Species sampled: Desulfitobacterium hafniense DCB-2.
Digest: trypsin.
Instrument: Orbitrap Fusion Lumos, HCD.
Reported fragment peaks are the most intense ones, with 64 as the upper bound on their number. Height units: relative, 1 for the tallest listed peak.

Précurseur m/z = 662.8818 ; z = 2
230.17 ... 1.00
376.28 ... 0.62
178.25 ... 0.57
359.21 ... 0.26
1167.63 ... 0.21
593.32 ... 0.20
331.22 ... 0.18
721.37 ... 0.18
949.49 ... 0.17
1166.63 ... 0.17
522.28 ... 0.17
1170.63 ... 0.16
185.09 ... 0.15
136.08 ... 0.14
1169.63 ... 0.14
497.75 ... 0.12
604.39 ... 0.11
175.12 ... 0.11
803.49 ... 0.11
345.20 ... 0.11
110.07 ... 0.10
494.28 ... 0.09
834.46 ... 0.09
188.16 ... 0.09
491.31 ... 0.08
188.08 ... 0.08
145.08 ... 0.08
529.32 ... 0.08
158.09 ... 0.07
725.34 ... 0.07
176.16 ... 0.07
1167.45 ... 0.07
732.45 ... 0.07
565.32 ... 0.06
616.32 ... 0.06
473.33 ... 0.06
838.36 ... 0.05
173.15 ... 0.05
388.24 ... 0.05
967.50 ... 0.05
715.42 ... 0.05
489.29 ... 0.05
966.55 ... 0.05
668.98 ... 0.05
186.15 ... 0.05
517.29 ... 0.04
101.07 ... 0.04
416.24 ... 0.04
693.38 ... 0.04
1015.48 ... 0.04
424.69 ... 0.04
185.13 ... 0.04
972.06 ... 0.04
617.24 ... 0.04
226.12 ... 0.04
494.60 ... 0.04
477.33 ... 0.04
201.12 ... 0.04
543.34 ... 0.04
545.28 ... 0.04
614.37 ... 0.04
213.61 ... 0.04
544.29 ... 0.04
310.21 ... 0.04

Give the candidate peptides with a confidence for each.
1. (tmt)-EYAQLDK(tmt), probability 99%

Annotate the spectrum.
{"cleaved tag": 230.17, "y1": 376.28, "b1": 359.21, "b3": 593.32, "a1": 331.22, "b4": 721.37, "b6": 949.49, "b2": 522.28, "Imm-Y": 136.08, "y3": 604.39, "y5": 803.49, "a2": 494.28, "b5": 834.46, "y2": 491.31, "y4": 732.45, "a3": 565.32, "y4-NH3": 715.42, "y6": 966.55, "Imm-Q": 101.07, "a4": 693.38}

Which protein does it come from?
Transcriptional regulator MraZ (mraZ, B8FT65), residues 95 to 101.

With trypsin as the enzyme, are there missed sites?
Missed sites: 0.

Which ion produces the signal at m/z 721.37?
The peak at m/z 721.37 is the ion b4, which here means the first 4 residues (EYAQ), charge 1+.